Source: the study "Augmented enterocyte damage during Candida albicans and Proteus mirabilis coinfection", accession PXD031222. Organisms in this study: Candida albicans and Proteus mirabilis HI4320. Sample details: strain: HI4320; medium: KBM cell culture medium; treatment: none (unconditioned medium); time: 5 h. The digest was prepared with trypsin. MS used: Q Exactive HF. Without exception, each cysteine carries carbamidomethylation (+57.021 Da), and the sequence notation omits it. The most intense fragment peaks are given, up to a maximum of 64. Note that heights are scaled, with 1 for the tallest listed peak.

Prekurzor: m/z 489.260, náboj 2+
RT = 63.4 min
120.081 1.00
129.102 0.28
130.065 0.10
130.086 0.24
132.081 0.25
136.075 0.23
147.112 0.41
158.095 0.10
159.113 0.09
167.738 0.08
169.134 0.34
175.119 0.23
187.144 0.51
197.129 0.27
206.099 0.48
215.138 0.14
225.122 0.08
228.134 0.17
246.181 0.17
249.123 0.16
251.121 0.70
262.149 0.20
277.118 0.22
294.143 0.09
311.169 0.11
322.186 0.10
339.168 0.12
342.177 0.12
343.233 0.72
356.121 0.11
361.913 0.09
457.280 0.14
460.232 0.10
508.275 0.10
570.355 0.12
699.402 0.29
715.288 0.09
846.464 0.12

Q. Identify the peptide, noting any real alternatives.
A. MFEINPVK, 99%

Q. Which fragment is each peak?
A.
- 147.11: y1
- 246.18: y2
- 343.23: y3
- 457.28: y4
- 570.36: y5
- 699.40: y6
- 846.46: y7
- 129.10: y1-H2O
- 130.09: y1-NH3
- 251.12: a2
- 169.13: internal PV-CO
- 197.13: internal PV
- 228.13: internal IN
- 249.12: internal FE-CO
- 277.12: internal FE
- 311.17: internal NPV
- 120.08: imm. F

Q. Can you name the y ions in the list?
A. y1, y2, y3, y4, y5, y6 and y7.

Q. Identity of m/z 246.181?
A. m/z: 246.181 | Ion: y2 | Description: the last 2 residues (VK), charge 1+